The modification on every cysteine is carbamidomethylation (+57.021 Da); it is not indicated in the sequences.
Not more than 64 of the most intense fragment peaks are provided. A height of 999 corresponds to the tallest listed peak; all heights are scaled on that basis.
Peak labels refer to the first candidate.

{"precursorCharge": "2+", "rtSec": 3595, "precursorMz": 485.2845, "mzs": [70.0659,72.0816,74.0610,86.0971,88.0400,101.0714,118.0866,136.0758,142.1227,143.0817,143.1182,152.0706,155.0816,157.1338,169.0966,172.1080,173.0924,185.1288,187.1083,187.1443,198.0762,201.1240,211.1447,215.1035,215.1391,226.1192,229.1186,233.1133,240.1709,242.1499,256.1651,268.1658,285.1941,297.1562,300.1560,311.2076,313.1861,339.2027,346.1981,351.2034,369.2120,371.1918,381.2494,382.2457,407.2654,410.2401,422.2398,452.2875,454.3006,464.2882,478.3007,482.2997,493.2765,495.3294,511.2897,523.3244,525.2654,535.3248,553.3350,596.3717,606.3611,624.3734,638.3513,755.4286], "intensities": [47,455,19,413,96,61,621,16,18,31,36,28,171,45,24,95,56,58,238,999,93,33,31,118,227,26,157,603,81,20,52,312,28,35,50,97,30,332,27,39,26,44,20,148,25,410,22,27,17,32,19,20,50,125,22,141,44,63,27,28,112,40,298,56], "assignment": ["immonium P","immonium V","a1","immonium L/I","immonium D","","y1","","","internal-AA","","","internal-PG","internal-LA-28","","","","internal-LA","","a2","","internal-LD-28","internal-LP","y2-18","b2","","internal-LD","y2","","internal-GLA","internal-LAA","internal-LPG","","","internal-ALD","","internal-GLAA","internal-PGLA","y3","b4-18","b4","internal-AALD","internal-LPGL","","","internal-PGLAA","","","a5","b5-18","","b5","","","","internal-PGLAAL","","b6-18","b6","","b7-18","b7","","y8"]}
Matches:
* TLPGLAALDV - 0.99
PTMs: none
Precursor mass error: +0.2 ppm
Bond coverage: 7 of 9
Species: Frankia alni
Stretches of unproven order: T1-L2, P3-G4

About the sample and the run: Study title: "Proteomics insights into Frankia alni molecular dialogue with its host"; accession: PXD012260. Species of origin: Frankia alni ACN14a. Digestion: trypsin. Note that the instrument was Q Exactive.